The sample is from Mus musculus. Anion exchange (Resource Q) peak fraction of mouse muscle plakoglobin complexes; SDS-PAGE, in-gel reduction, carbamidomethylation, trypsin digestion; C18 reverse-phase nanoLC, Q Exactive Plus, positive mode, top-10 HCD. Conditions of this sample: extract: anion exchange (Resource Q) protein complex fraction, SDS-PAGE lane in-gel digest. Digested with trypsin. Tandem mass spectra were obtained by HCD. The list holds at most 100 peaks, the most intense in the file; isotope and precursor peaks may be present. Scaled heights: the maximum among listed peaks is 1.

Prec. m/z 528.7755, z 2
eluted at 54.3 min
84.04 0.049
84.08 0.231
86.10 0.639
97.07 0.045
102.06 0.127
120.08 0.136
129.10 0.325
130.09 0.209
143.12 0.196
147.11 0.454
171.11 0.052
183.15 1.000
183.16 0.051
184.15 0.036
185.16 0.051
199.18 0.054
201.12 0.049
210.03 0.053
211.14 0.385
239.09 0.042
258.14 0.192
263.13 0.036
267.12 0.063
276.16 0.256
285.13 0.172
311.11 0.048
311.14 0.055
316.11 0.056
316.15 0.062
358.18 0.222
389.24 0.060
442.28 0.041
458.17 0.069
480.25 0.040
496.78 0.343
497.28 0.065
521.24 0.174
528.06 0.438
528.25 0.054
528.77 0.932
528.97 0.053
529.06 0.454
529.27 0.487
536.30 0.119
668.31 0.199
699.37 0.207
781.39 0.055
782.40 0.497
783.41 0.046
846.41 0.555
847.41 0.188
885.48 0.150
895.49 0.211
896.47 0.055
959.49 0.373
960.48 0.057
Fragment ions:
y1 147.11
y2 276.16
y3 389.24
y4 536.30
y5 699.37
y6 846.41
y7 959.49
y7^2+ 480.25
b2 211.14
b3 358.18
b4 521.24
b5 668.31
b6 781.39
y1-18 129.10
y1-17 130.09
y2-18 258.14
y6-64 782.40
y7-64 895.49
a2 183.15
parent-64^2+ 496.78
parent^2+ 528.77
int(M[+15.9949]Y) 311.11
int(YF) 311.14
int(M[+15.9949]YF) 458.17
immonium E-18 84.04
immonium K-17 84.08
immonium L/I 86.10
immonium E 102.06
immonium F 120.08
a2 isotope 184.15
parent-64^2+ isotope 497.28
parent^2+ isotope 529.27
y6-64 isotope 783.41
y6 isotope 847.41
Matches:
* PLM[+15.9949]YFIEK | 99%
Modified residues: oxidation on M3
Precursor error: +0.3 ppm
Matched intensity: 80%
Bond coverage: 7 of 7
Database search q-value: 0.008
Protein: Myomesin 2 (Myom2, Q14BI5)
Residues: 541-548
Observed mass: 1055.536 Da
Specificity: one end was not made by the enzyme
Residues whose order the peaks leave open: none